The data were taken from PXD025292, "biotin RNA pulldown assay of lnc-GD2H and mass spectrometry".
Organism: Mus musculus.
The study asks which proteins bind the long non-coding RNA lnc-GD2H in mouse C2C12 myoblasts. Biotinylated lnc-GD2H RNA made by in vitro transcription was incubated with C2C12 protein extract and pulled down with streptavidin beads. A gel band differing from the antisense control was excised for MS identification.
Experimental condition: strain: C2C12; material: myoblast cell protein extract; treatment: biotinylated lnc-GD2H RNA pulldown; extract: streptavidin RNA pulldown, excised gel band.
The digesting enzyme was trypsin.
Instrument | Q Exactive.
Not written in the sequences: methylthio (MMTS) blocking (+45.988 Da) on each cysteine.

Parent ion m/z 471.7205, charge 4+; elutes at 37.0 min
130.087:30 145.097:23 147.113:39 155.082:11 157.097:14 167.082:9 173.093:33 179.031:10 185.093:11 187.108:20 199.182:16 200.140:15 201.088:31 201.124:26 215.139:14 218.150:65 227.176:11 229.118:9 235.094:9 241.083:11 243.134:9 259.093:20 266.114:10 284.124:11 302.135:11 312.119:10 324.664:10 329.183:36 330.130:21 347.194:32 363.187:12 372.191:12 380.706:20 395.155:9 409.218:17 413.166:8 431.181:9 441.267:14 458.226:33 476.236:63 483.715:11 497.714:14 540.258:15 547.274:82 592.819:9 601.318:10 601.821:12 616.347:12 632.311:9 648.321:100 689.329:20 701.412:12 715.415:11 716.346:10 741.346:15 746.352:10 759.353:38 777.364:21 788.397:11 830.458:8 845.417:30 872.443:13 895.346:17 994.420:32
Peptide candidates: {"KKMEDGVGCLETAEEAK": "99%"}
Mods: only the fixed ones
Calculated mass: 1882.8475 Da
Precursor mass error: +2.9 ppm
Intensity explained: 73%
Bonds covered: 13 of 16
From protein: Myosin-9 (Myh9, Q8VDD5)
Taxon: Mus musculus
Stretches of unproven order: K1-M3, E4-D5
Identified fragments: b3^3 at 130.087, internal TA-28 at 145.097, y1 at 147.113, internal TA-18 at 155.082, internal GV at 157.097, internal TA at 173.093, y2-18 at 200.140, internal AE at 201.088, y2-17 at 201.124, internal LE-28 at 215.139, y2 at 218.150, internal EE-18 at 241.083, internal LE at 243.134, internal EE at 259.093, internal ETA-18 at 284.124, internal ETA at 302.135, internal AEE-18 at 312.119, y6^2 at 324.664, y3-18 at 329.183, internal AEE at 330.130, y3 at 347.194, internal ETAE at 431.181, y4-18 at 458.226, y4 at 476.236, b9^2 at 497.714, y5 at 547.274, b5 at 632.311, y6 at 648.321, b6 at 689.329, y7-18 at 759.353, y7 at 777.364, b7 at 788.397, b8 at 845.417, y8-18 at 872.443, b9 at 994.420